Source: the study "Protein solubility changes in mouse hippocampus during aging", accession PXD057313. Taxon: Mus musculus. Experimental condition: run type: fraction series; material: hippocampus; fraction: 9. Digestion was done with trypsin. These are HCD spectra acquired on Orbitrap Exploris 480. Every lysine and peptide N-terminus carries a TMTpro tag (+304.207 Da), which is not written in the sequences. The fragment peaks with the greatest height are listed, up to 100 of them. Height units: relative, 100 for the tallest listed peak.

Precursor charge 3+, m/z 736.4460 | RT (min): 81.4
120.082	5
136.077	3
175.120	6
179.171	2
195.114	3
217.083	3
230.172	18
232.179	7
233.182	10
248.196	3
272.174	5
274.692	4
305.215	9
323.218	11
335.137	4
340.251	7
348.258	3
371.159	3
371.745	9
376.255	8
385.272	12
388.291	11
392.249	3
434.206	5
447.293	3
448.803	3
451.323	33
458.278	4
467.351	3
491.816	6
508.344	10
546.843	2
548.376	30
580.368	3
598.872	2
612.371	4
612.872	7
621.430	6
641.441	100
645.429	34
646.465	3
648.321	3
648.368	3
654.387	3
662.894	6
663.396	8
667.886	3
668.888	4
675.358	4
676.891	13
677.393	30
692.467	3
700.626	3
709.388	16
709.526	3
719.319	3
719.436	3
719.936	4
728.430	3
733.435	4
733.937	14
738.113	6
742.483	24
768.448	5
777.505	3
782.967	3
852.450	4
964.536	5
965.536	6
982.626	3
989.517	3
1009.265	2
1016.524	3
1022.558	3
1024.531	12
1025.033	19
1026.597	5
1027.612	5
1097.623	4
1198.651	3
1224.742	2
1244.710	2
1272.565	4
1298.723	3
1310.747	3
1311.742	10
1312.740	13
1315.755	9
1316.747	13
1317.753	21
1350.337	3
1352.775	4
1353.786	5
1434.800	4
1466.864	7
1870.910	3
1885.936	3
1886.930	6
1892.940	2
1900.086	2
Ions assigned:
  451.32 y1
  548.38 y2
  274.69 y2++
  645.43 y3
  323.22 y3++
  742.48 y4
  371.75 y4++
  982.63 b4
  491.82 b4++
  612.37 b7++
  1352.78 b8
  676.89 b8++
  733.44 b9++
  648.37 y10-NH3++
  667.89 b8-H2O++
  709.53 a1
  371.16 int. PGSE
  305.22 tag ion
  1353.79 b8 iso1
Best match: KGTSPGSELPPPK
Estimated confidence: 0.90
Theoretical neutral mass: 2206.3143 Da; Precursor error: +0.8 ppm; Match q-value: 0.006; Taxon: Mus musculus; Measured neutral mass: 2206.316 Da; Order taken from the database: K1-S4, P5-S7